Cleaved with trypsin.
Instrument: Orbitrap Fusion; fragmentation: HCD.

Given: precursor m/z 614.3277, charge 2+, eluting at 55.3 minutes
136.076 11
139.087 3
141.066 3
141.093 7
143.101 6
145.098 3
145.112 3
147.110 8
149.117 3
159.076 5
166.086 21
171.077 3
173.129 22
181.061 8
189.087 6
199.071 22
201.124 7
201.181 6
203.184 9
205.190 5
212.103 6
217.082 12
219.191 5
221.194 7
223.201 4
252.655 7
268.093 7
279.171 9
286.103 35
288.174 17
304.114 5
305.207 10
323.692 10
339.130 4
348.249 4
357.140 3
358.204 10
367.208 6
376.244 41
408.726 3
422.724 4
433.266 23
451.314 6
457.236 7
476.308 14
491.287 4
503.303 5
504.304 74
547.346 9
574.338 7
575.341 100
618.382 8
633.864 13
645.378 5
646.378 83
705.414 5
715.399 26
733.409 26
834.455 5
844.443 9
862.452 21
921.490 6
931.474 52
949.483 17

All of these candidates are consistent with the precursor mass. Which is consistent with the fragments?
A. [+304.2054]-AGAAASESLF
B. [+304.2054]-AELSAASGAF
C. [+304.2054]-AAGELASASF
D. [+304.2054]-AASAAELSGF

Chosen: A ([+304.2054]-AGAAASESLF). A count of matched b and y ions gives 10 for A, 4 for B, 3 for C and 2 for D.

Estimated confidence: 99%
Peak labels:
mz,ion
166.09,y1
279.17,y2
376.24,b1
433.27,b2
504.30,b3
575.34,b4
646.38,b5
733.41,b6
862.45,b7
949.48,b8
715.40,b6-H2O
844.44,b7-H2O
931.47,b8-H2O
348.25,a1
476.31,a3
547.35,a4
618.38,a5
705.41,a6
834.46,a7
921.49,a8
141.07,int(AS-H2O)
159.08,int(AS)
173.13,int(SL-CO)
189.09,int(SE-CO)
199.07,int(SE-H2O)
201.12,int(SL)
217.08,int(SE)
286.10,int(SES-H2O)
304.11,int(SES)